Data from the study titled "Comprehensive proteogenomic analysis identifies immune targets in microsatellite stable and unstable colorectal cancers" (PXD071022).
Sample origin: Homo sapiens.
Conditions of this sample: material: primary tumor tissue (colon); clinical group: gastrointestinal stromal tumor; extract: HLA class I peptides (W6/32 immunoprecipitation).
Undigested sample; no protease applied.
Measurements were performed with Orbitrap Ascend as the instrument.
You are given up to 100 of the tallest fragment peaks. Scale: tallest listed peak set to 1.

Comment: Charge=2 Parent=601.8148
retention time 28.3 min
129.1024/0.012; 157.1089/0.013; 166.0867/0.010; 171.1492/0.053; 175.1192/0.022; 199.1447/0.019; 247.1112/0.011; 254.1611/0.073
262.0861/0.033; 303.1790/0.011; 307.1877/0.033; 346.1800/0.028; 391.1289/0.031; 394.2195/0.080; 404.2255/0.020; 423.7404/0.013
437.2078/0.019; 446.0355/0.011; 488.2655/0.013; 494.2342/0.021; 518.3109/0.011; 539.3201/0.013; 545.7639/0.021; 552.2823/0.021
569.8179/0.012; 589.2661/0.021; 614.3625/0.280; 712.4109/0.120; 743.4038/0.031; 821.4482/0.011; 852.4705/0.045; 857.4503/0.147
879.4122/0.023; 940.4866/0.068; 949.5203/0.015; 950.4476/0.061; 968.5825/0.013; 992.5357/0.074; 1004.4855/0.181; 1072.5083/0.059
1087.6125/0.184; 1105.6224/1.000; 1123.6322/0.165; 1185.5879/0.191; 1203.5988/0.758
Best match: VVM[+15.9949]NEPITQR 0.99
Modifications: oxidation on M3
Calculated monoisotopic mass: 1201.6125 Da
Precursor error: +2.1 ppm
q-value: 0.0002
Source protein: FRAS1-related extracellular matrix protein 1 (FREM1, Q5H8C1)
Measured neutral mass: 1201.615 Da
Residues whose order the peaks leave open: P6-I7
What each peak is: 614.36 y5, 1004.49 y8, 857.45 y7, 940.49 y8-CH4SO, 171.15 a2, 391.13 M[+15.9949]NE internal, 743.40 y6, 346.18 b3, 175.12 y1, 494.23 y8-NH3 2+, 552.28 y9 2+, 589.27 b5, 404.23 y3, 199.14 b2, 157.11 y1-H2O, 569.82 parent-CH4SO 2+, 303.18 y2